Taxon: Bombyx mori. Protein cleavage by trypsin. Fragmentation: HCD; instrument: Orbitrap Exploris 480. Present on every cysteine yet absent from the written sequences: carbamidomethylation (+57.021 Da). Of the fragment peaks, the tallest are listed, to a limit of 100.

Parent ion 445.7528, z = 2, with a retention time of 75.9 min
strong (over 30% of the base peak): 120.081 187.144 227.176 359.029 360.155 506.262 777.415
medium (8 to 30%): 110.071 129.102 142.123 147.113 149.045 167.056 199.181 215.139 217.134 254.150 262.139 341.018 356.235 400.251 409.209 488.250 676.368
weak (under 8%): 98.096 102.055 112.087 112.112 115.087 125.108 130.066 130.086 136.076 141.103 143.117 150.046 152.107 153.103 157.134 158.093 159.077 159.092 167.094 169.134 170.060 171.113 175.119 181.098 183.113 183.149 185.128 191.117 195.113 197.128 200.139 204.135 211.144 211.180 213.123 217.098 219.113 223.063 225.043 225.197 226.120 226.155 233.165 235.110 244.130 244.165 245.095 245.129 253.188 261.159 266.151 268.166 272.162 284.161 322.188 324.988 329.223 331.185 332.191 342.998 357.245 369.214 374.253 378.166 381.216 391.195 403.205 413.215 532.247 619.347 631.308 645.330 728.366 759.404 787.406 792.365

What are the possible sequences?
1. ITGLPFDK 0.99

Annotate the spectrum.
- 120.081: imm. F
- 129.102: y1-18
- 130.086: y1-17
- 143.117: internal GL-28
- 147.113: y1
- 159.077: internal TG
- 171.113: internal GL
- 183.149: internal LP-28
- 187.144: a2
- 197.128: b2-18
- 211.144: internal LP
- 215.139: b2
- 217.134: internal PF-28
- 244.130: y2-18
- 244.165: a3
- 245.129: internal PF
- 254.150: b3-18
- 262.139: y2
- 268.166: internal GLP
- 272.162: b3
- 360.155: internal PFD
- 369.214: internal TGLP
- 391.195: y3-18
- 409.209: y3
- 488.250: y4-18
- 506.262: y4
- 619.347: y5
- 676.368: y6
- 759.404: y7-18
- 777.415: y7

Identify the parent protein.
Peptidase M24 domain-containing protein (101746307, A0A8R2AWE7), residues 328 to 335.

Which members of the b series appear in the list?
b2 and b3.

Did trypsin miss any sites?
No missed sites.

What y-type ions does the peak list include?
y1, y2, y3, y4, y5, y6 and y7.